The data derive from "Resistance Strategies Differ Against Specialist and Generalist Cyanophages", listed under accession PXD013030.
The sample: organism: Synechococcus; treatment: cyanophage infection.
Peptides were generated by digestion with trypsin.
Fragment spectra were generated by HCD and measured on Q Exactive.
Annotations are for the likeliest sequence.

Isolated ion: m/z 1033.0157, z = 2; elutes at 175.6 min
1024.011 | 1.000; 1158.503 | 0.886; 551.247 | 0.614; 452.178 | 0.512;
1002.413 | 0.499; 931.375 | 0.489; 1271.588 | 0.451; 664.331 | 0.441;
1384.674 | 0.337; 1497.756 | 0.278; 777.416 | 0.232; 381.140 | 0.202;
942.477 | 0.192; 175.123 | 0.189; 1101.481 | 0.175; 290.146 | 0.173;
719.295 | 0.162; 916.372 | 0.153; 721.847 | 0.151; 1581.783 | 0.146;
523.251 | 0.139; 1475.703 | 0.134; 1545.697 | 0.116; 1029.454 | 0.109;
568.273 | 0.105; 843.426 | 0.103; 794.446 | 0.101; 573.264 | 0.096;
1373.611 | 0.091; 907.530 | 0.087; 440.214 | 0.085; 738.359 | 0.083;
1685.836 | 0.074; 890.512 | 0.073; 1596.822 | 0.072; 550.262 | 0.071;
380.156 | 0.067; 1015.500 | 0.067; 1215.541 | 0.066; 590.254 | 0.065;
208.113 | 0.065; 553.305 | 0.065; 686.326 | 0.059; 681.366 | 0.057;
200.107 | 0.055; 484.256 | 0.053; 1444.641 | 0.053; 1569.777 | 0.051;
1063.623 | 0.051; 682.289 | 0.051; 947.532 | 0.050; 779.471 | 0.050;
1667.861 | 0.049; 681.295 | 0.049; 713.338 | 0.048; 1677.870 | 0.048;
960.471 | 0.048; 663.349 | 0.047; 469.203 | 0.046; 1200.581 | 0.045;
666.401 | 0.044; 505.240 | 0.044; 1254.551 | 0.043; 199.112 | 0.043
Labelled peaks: 290.146 is y2 +DR | 590.254 is y5 +QGD | 719.295 is y6 +E | 931.375 is y8 +PD | 1002.413 is y9 +A | 1101.481 is y10 +V | 551.247 is y10^2 | 1158.503 is y11 +G | 1271.588 is y12 +L | 1384.674 is y13 +L | 1497.756 is y14 +L | 1596.822 is y15 +V | 1667.861 is y16 +A | 469.203 is b5 | 568.273 is b6 +V | 794.446 is b8 +LL | 907.530 is b9 +L | 1063.623 is b11 +GV | 1254.551 is y12-NH3 | 960.471 is y19-NH3^2 | 380.156 is b4-H2O | 381.140 is b4-NH3 | 452.178 is b5-NH3 | 550.262 is b6-H2O | 663.349 is b7-H2O | 664.331 is b7-NH3 | 777.416 is b8-NH3 | 1024.011 is precursor-H2O^2 | 440.214 is internal PGDAV
Suggested sequence: QPGDAVLLLGVAPDEQGDDR - 0.99
Explained intensity: 72% | Neutral mass: 2064.017 Da